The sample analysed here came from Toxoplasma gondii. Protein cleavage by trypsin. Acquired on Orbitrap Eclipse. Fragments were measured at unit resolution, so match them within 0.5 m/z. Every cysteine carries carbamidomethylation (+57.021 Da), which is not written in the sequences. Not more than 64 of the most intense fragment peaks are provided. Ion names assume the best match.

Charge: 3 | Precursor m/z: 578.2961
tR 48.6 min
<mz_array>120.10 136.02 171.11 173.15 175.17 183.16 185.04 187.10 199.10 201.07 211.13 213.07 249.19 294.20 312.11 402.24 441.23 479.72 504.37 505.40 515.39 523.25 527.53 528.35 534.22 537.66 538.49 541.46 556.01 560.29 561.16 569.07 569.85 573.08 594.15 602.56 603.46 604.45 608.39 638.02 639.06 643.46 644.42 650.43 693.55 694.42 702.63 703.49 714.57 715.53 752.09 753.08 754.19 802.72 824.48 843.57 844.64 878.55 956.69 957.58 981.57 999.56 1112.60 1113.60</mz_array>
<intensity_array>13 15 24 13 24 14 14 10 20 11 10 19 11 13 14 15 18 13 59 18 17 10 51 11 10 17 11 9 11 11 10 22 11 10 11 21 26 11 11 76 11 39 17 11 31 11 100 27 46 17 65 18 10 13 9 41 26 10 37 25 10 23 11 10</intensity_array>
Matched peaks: 175.17 y(1) +R | 504.37 y(4) +SLE | 603.46 y(5) +V | 602.56 y(10)(2+) | 638.02 y(11)(2+) +A | 702.63 y(12)(2+) +E | 752.09 y(13)(2+) +V | 802.72 y(14)(2+) +T | 693.55 y(12)-H2O(2+) | 213.07 b(2)-H2O | 441.23 b(4)-H2O | 1112.60 b(10)-H2O | 402.24 y(7)(2+) or y(10)(3+) | 505.40 y(4)+i | 604.45 y(5)+i | 1113.60 b(10)-H2O+i
What it could be: {"ETVEAERDSLVSLER": 0.99}
Modifications: none
Theoretical neutral mass: 1731.8639 Da
Precursor mass error: +1.5 ppm
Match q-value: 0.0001
Source protein: Uncharacterized protein (TGME49_220370, S8F8Q9)
Protein positions: 645-659
Observed mass: 1731.866 Da
Stretches of unproven order: E6-L10, S12-E14